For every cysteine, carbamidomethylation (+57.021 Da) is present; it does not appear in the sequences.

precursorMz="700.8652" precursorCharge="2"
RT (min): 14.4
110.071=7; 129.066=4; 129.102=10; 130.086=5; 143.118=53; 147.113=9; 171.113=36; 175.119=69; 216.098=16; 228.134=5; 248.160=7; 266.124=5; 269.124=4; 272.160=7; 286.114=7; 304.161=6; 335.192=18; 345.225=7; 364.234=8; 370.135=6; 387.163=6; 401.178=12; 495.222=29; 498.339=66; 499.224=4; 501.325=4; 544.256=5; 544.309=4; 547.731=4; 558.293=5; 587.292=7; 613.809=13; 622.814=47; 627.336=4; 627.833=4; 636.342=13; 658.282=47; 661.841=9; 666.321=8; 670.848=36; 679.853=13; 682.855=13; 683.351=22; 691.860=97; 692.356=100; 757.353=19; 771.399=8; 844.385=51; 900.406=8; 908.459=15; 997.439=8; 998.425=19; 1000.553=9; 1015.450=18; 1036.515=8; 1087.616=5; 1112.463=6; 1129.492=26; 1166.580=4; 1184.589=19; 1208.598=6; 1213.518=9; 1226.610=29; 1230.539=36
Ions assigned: 175.119 -> y(1); 269.124 -> b(2)-NH3; 401.178 -> b(3); 501.325 -> y(4); 558.293 -> y(9)++; 613.809 -> b(10)++; 627.336 -> y(10)-H2O++; 627.833 -> y(10)-NH3++; 636.342 -> y(10)++; 691.860 -> prec-H2O++; 692.356 -> prec-NH3++; 900.406 -> b(7); 1000.553 -> y(8); 1208.598 -> b(10)-H2O; 1226.610 -> b(10)
What it could be:
1. ERDELQEGLRR 95%
Formula: C56H97N21O21
Theoretical neutral mass: 1399.7168 Da
Backbone bonds with an ion: 5 of 10
Organism: Homo sapiens
Neutral mass: 1399.716 Da
Order not shown by the fragments: E4-E7, G8-R10

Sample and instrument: The biological source of the sample is Homo sapiens. Conditions of this sample: material: right atrium biopsy; clinical group: mitral valve regurgitation; fraction: 11. Digestion of the proteins employed trypsin. Data were collected with HCD fragmentation on Q Exactive.